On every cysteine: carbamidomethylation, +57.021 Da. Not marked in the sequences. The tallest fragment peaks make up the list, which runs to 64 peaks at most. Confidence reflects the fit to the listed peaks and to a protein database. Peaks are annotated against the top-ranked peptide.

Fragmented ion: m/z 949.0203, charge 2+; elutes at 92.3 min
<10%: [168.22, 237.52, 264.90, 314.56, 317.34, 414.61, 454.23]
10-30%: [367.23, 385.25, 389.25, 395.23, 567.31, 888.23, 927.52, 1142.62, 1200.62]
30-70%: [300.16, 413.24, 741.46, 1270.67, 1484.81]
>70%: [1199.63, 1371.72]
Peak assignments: 389.25: y(3) | 741.46: y(7) | 927.52: y(9) | 1142.62: y(11) | 1199.63: y(12) | 1270.67: y(13) | 1371.72: y(14) | 1484.81: y(15) | 300.16: b(3) | 413.24: b(4) | 395.23: b(4)-H2O | 385.25: a(4)
Peptide: EVAIITAGSQGEPLAALTR
Confidence in the match: 99%
Formula: C82H141N23O28; Intensity explained: 82%; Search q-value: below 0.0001; From protein: Ribonuclease J2 (rnjB, O31760); Species: Bacillus subtilis; Observed mass: 1896.026 Da

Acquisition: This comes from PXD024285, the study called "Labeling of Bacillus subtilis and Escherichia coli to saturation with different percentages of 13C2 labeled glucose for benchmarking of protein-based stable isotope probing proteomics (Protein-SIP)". Species listed for the study: Escherichia coli and Bacillus subtilis subsp. subtilis 6051-HGW. Conditions of this sample: strain: ATCC 6051; material: cells; medium: Bacillus minimal medium with glucose; treatment: glucose-2-13C labeling; dose: 0% 13C2 glucose (natural abundance). Protein cleavage by trypsin. Instrument and fragmentation method: Q Exactive Plus, HCD.